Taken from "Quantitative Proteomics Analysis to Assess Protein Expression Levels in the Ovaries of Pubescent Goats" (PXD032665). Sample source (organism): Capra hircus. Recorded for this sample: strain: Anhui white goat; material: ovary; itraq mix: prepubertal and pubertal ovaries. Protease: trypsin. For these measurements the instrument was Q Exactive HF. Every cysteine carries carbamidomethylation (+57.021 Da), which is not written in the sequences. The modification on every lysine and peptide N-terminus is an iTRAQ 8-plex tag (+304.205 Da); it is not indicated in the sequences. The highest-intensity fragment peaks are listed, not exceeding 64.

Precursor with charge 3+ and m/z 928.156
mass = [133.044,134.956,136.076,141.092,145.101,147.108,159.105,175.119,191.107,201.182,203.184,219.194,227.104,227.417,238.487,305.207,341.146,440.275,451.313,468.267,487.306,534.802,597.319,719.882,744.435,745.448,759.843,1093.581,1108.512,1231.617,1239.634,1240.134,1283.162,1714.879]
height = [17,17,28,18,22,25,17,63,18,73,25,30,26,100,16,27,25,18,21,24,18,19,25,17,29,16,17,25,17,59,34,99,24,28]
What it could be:
#1 YETTIRPICLPCTEGSIQALR	probable, 90%
Calculated monoisotopic mass: 2781.4460 Da
Matched intensity: 48%
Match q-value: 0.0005
Precursor neutral mass: 2781.446 Da
Peak labels: 1240.134 -> b19-NH3^2+ 13C | 175.119 -> y1 | 1231.617 -> y11 | 1239.634 -> b19-NH3^2+ | 744.435 -> y7 | 1714.879 -> y15 | 136.076 -> immonium Y | 597.319 -> b2 | 1093.581 -> y19^2+ | 468.267 -> b1 | 534.802 -> b6^2+ | 487.306 -> y4 | 440.275 -> a1 | 719.882 -> b9^2+ | 133.044 -> immonium C(cam)